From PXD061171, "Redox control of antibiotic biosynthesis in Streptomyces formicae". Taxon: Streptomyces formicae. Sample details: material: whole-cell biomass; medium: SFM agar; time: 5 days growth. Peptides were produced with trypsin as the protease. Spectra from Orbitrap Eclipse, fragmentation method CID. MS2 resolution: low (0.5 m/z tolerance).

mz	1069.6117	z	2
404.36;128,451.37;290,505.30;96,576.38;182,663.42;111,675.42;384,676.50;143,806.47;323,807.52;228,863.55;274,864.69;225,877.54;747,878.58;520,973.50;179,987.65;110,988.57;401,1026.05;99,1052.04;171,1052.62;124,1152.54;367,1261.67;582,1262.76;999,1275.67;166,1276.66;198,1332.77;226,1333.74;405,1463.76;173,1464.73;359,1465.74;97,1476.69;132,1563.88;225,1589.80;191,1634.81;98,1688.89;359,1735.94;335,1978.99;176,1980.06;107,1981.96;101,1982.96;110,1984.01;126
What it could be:
* [TMTpro]-VTAVMAPWDAELVK[TMTpro] (confidence 0.99)
PTMs: a TMTpro tag on the N-terminus and a TMTpro tag on K14
Elemental formula: C86[13C]14H162N18[15N]4O26S
Matched intensity: 42%
Bond coverage: 9 of 13
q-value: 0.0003
Taxon: Streptomyces formicae
Order not shown by the fragments: P7-D9, A10-E11, L12-V13
Peaks accounted for:
- 451.37: y1
- 663.42: y3
- 863.55: y5
- 1261.67: y8
- 1332.77: y9
- 1463.76: y10
- 404.36: b1
- 505.30: b2
- 576.38: b3
- 675.42: b4
- 806.47: b5
- 877.54: b6
- 1275.67: b9
- 676.50: b4 M+1
- 878.58: b6 M+1